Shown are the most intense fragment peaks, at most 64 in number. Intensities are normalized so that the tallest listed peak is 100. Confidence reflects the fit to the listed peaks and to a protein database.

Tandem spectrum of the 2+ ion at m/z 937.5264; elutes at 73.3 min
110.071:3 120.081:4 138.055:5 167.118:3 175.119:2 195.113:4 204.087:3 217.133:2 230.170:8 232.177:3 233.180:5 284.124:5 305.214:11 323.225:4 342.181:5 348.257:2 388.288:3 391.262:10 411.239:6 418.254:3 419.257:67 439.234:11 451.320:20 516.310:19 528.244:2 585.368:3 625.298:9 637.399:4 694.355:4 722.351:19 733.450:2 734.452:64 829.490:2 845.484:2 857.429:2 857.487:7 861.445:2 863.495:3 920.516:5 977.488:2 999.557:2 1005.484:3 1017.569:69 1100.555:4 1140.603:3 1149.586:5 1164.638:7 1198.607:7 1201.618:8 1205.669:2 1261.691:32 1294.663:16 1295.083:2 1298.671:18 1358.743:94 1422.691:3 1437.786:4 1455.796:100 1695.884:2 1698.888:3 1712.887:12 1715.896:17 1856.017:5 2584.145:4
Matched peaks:
| m/z | ion |
|---|---|
| 451.32 | y1 +K(+304.21) |
| 637.40 | y2 +W |
| 734.45 | y3 +P |
| 863.50 | y4 +E |
| 920.52 | y5 +G |
| 1017.57 | y6 +P |
| 1164.64 | y7 +F |
| 1261.69 | y8 +P |
| 1358.74 | y9 +P |
| 1455.80 | y10 +P |
| 419.26 | b1 +(+304.21)-N |
| 516.31 | b2 +P |
| 857.49 | b5 +PPF |
| 1140.60 | b8 +PGE |
| 845.48 | y4-H2O |
| 999.56 | y6-H2O |
| 1437.79 | y10-H2O |
| 391.26 | a1 |
| 585.37 | a3 |
| 829.49 | a5 |
| 167.12 | internal-PP-CO |
| 195.11 | internal-PP |
| 284.12 | internal-PGE |
| 342.18 | internal-PPF |
| 439.23 | internal-PPPF |
| 528.24 | internal-PFPGE |
| 625.30 | internal-PPFPGE |
| 120.08 | immonium F |
| 305.21 | whole tag |
Best hit: (+304.21)-NPPPFPGEPWK(+304.21) - 0.99
Mods: a TMTpro tag on the N-terminus and a TMTpro tag on K11 | Matched intensity: 75% | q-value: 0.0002 | From protein: Heat shock protein beta-8 (Hspb8, Q9EPX0) | Protein positions: 87-97 | Protein's organism: Rattus norvegicus | Observed mass: 1873.038 Da

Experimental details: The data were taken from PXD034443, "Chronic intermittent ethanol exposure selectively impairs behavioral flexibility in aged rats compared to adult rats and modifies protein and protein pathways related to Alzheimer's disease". In terms of species, the sample is from Rattus norvegicus. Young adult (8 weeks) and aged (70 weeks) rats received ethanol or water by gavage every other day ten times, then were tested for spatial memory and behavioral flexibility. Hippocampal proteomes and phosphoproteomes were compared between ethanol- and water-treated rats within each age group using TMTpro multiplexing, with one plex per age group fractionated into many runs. The sample: material: hippocampus; time: aged (70 weeks old at start); tmt mix: ethanol gavage and water gavage rats; fraction: 8. The enzyme used for digestion was trypsin. Data were collected on Q Exactive HF.